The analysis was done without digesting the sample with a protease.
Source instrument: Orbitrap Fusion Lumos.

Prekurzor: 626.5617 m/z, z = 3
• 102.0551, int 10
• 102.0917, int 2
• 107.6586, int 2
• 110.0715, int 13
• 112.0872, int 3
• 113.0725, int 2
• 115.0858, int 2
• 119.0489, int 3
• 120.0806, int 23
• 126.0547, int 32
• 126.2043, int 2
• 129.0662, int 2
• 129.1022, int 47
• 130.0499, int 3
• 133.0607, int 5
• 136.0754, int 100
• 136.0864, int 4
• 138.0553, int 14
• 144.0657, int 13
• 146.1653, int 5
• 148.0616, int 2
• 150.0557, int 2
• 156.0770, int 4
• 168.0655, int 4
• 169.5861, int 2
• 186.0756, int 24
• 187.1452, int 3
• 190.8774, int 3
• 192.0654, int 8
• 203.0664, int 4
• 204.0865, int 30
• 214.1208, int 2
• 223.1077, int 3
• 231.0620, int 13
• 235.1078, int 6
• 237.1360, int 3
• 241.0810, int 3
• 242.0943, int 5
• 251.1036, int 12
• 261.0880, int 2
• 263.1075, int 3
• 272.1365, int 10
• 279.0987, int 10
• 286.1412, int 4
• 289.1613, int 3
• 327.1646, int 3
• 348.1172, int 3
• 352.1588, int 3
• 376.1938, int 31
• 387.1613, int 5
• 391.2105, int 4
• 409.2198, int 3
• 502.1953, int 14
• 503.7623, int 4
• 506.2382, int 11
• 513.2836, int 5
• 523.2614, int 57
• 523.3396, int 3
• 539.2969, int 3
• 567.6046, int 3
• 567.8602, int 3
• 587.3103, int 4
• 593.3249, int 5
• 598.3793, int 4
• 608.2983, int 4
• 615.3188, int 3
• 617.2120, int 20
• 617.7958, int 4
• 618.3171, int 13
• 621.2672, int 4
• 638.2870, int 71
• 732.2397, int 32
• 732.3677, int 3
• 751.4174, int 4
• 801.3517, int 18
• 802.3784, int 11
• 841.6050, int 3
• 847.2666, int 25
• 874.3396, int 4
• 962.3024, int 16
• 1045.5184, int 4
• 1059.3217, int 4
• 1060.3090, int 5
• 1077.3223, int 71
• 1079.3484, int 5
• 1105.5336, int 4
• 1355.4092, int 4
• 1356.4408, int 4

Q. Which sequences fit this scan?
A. RDDDDDDDDYDFSRN (confidence 0.99)

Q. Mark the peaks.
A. 136.0754 (immonium Y), 638.2870 (y5), 1077.3223 (b9), 523.2614 (y4), 732.2397 (b6), 376.1938 (y3), 847.2666 (b7), 120.0806 (immonium F), 617.2120 (b5), 801.3517 (y6), 962.3024 (b8), 502.1953 (b4), 231.0620 (int DD), 251.1036 (int DY-CO), 506.2382 (y4-NH3), 272.1365 (b2), 279.0987 (int DY), 235.1078 (int FS), 133.0607 (y1), 387.1613 (b3), 203.0664 (int DD-CO), 621.2672 (y5-NH3), 1355.4092 (b11), 1059.3217 (b9-H2O), 391.2105 (int FSR), 289.1613 (y2), 112.0872 (immonium R-NH3)

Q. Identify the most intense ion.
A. The signal at m/z 136.0754 is annotated immonium Y: the immonium ion of tyrosine.

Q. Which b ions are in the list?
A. b2, b3, b4, b5, b6, b7, b8, b9 and b11.

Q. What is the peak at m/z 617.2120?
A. At m/z 617.2120: b5, corresponding to the first 5 residues (RDDDD), charge 1+.